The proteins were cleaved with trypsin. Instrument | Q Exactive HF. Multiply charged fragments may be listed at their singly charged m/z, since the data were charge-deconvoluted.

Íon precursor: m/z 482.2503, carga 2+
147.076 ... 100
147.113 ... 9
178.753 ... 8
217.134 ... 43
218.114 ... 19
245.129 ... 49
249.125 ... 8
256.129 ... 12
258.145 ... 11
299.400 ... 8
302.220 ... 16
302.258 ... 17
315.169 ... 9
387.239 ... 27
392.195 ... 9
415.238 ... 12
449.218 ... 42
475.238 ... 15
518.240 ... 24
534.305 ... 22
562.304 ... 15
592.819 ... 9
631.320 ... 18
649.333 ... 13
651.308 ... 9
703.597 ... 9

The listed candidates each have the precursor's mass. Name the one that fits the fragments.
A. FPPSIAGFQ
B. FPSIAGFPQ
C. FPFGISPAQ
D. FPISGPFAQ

Result: C, FPFGISPAQ. How many b and y ions does each candidate match? 2 for A, 2 for B, 8 for C and 3 for D.

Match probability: 99%
Annotated peaks: 147.076 (y1) | 217.134 (a2) | 218.114 (y2) | 245.129 (b2) | 256.129 (int SPA) | 258.145 (int GIS) | 315.169 (y3) | 392.195 (b3) | 415.238 (int PFGI) | 449.218 (b4) | 534.305 (a5) | 562.304 (b5) | 631.320 (b6-H2O) | 649.333 (b6)